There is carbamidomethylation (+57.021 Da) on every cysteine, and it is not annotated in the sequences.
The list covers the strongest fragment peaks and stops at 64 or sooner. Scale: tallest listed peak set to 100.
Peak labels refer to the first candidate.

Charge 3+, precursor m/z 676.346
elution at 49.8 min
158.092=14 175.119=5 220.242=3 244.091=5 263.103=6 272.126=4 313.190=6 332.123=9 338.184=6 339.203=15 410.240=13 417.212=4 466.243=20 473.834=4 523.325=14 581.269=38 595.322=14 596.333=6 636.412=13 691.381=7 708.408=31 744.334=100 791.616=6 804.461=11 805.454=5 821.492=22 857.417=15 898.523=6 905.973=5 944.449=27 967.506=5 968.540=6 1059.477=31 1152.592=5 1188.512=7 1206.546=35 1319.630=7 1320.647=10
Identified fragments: 158.092 is a2, 175.119 is y1, 244.091 is int DQ, 263.103 is int FD, 313.190 is int LQA, 338.184 is y2, 339.203 is int PLQ, 410.240 is int APLQ, 466.243 is y3, 523.325 is int PLQAL, 581.269 is y4, 595.322 is b6, 636.412 is int PLQALI, 691.381 is b7-NH3, 708.408 is b7, 744.334 is y5, 804.461 is b8-NH3, 821.492 is b8, 857.417 is y6, 944.449 is y7, 1059.477 is y8, 1206.546 is y9, 1319.630 is y10
Leading candidate: NAPLQALIFDSLYDQYR
Match probability: 99%
Mods: none | Intensity explained: 84% | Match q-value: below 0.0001 | Protein: Elongation factor 4 (lepA, A0A0D8FUR6) | Location: 186-202 | Measured neutral mass: 2026.016 Da | Order not fixed by the main ion series: N1-A6

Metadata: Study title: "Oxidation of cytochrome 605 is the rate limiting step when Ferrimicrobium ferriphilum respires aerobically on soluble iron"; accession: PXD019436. The specimen is from Ferrimicrobium acidiphilum DSM 19497. Sample details: strain: DSM 19497; material: cells. Digestion of the proteins employed trypsin. The instrument in this experiment was Orbitrap Fusion; ions were fragmented by HCD.